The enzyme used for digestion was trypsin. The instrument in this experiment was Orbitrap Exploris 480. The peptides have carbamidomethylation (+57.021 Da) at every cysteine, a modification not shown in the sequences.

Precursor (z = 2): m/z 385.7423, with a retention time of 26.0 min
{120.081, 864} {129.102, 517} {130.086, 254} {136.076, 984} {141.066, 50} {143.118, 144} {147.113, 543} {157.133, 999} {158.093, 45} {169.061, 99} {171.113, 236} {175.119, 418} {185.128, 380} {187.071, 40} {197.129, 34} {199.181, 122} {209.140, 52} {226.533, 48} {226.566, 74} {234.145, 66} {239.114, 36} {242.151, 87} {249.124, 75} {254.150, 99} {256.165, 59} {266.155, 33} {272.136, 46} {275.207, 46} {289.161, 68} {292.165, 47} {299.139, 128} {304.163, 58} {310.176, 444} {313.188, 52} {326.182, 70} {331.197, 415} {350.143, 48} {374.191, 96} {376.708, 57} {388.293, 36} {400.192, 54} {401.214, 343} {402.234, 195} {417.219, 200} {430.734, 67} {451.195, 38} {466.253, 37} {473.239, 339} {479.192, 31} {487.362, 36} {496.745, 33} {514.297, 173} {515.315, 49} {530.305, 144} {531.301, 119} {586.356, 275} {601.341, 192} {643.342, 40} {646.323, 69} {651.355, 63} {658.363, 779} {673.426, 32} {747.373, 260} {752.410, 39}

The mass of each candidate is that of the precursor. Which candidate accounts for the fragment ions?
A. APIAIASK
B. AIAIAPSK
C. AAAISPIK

B
Number of matched b and y ions: 2 for A, 8 for B and 1 for C.

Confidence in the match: 0.99
Peak identities:
129.102 y1-H2O
130.086 y1-NH3
147.113 y1
157.133 a2
185.128 b2
234.145 y2
256.165 b3
313.188 y3-H2O
331.197 y3
402.234 y4
515.315 y5
586.356 y6